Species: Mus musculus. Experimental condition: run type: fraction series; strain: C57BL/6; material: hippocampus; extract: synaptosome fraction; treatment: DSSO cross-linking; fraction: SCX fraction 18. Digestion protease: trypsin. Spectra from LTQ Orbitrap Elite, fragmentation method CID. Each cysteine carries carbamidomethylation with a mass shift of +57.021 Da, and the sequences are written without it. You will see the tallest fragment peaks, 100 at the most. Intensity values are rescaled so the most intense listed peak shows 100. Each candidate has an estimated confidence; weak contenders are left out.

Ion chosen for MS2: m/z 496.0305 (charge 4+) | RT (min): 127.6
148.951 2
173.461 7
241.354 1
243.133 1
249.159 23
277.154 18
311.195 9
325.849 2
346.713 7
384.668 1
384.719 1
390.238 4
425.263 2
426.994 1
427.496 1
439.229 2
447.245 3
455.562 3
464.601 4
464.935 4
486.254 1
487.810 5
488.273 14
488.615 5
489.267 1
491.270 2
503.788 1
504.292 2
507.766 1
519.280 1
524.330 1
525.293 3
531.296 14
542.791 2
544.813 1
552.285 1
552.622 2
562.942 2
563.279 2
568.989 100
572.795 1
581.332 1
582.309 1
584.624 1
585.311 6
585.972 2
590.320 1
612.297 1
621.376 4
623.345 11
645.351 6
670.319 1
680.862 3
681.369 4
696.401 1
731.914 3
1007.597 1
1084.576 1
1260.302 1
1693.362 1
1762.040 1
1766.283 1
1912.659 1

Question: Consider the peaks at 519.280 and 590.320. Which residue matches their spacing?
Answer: Measured gap 71.040 versus residue mass 71.037: a match to alanine (A).

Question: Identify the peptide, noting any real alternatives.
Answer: LYLEAFRLPGEAPVIHR
How sure: 99%

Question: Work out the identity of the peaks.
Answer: [(243.133, "internal LE"), (249.159, "a2"), (277.154, "b2"), (311.195, "y5++"), (325.849, "y9+++"), (346.713, "y6++"), (390.238, "b3"), (425.263, "y3"), (426.994, "y15++++"), (447.245, "b7++"), (464.601, "y12+++"), (464.935, "y12+++ isotope"), (488.273, "y9++"), (503.788, "b8++"), (519.280, "b4"), (524.330, "y4"), (531.296, "y14+++"), (544.813, "y10++"), (568.989, "y15+++"), (590.320, "b5"), (621.376, "y5"), (623.345, "y16+++"), (645.351, "b11++"), (680.862, "b12++"), (681.369, "b12++ isotope"), (696.401, "y12++"), (731.914, "y13++")]